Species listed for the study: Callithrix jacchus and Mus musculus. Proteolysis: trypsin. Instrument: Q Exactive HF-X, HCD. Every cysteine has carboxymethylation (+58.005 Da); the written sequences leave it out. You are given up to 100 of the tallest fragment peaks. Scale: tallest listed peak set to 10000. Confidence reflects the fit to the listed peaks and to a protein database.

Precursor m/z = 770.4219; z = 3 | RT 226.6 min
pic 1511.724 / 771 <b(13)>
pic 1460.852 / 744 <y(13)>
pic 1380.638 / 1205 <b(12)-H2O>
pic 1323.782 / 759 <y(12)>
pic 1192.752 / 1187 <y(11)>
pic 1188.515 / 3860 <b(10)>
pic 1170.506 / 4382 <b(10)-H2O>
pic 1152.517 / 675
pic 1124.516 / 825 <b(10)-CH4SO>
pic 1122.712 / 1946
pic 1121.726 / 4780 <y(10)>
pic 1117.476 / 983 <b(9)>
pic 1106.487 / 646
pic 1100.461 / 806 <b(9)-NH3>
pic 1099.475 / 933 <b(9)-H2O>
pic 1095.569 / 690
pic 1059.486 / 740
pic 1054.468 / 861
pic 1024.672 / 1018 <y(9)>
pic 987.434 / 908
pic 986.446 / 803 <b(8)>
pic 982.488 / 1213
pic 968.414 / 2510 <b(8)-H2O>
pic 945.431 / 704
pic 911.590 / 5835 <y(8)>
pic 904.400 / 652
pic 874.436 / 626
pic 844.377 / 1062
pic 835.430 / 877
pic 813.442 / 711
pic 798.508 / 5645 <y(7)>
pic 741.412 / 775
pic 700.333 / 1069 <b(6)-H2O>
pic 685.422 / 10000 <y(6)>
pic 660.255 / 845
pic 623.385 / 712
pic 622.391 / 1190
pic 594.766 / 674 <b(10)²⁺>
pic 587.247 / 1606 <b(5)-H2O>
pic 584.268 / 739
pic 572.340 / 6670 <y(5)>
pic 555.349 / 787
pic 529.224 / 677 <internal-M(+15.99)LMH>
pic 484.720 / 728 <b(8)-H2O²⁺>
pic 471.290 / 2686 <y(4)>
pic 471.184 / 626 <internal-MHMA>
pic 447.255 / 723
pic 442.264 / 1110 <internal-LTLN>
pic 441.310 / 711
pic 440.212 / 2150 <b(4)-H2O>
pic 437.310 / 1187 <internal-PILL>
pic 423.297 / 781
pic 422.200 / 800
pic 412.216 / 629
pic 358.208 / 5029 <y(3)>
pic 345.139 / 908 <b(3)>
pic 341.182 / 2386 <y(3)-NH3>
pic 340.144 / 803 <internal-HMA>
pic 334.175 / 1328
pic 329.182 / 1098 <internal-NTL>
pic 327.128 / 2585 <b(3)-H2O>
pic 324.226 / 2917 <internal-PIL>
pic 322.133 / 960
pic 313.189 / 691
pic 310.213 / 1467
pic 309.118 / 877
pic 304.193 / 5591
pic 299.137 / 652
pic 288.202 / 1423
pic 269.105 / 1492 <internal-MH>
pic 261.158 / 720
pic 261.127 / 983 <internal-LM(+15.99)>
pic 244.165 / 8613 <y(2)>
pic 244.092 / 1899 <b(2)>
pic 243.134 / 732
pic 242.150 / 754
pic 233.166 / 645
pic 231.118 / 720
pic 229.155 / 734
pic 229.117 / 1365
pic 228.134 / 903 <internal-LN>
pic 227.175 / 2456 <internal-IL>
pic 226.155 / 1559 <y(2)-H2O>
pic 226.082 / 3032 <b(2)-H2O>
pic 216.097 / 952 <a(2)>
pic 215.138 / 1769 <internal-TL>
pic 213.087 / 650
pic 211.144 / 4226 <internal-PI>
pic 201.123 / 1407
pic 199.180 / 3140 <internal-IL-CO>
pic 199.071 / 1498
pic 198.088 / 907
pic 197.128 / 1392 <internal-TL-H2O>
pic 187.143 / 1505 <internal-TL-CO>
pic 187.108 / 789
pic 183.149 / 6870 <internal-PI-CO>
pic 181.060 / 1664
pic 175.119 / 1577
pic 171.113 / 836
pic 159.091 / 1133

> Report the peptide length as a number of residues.
Residues: 20.

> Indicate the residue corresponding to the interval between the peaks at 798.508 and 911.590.
Between the peaks lies a gap of 113.082, matching leucine or isoleucine (L/I), for which the residue mass is 113.084.

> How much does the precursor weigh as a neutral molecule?
First m/z − 1.00728, then × 3: 2308.244 Da.

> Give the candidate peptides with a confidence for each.
  ENTLM(+15.99)LMHMAPILLLTLNPK	99%

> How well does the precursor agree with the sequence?
Against the calculated m/z of 770.4192, the error is +3.5 ppm.